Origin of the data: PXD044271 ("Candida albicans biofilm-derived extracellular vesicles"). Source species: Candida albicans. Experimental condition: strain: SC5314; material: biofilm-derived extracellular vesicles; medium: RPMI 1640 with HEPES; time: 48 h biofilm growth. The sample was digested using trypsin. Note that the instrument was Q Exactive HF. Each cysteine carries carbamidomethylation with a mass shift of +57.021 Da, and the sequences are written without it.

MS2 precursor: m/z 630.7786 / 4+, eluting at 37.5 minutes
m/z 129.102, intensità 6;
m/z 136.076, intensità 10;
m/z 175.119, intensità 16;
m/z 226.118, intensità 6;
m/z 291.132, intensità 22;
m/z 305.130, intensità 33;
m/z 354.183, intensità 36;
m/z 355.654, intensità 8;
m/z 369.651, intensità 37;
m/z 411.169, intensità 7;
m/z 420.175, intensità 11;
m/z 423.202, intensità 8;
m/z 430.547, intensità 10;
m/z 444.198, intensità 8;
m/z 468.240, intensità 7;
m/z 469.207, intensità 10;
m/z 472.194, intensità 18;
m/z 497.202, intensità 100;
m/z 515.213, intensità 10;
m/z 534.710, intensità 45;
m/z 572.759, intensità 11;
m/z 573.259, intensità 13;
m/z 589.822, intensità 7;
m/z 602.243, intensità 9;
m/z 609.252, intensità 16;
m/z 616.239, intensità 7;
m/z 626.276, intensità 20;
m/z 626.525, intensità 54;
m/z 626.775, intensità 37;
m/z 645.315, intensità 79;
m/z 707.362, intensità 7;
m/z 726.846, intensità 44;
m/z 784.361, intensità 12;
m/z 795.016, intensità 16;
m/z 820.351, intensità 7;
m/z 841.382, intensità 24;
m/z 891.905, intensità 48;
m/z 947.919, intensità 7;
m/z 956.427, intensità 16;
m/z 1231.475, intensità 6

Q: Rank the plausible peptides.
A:
1. HGNYHETNDYPQEIDNRFDR [99%]

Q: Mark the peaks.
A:
m/z 136.08: immonium Y
m/z 175.12: y1
m/z 226.12: int PQ
m/z 305.13: b5++
m/z 354.18: y5++
m/z 369.65: b6++
m/z 420.18: b7++
m/z 430.55: y10+++
m/z 444.20: a4
m/z 468.24: y7++
m/z 472.19: b4
m/z 534.71: b9++
m/z 609.25: b5
m/z 616.24: b10++
m/z 626.28: parent-H2O++++
m/z 626.53: parent-NH3++++
m/z 626.78: parent-NH3++++ M+1
m/z 645.32: y10++
m/z 707.36: y5
m/z 726.85: y11++
m/z 784.36: y12++
m/z 795.02: y19+++
m/z 841.38: y13++
m/z 891.91: y14++
m/z 947.92: y15-NH3++
m/z 956.43: y15++
m/z 1231.48: b10

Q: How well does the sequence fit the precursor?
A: By calculation the m/z is 630.7785, which means an error of +0.1 ppm.

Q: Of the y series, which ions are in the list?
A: y1, y5, y7, y10, y11, y12, y13, y14, y15 and y19.

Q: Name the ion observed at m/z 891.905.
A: That peak, m/z 891.905, is y14++: the last 14 residues (TNDYPQEIDNRFDR), charge 2+.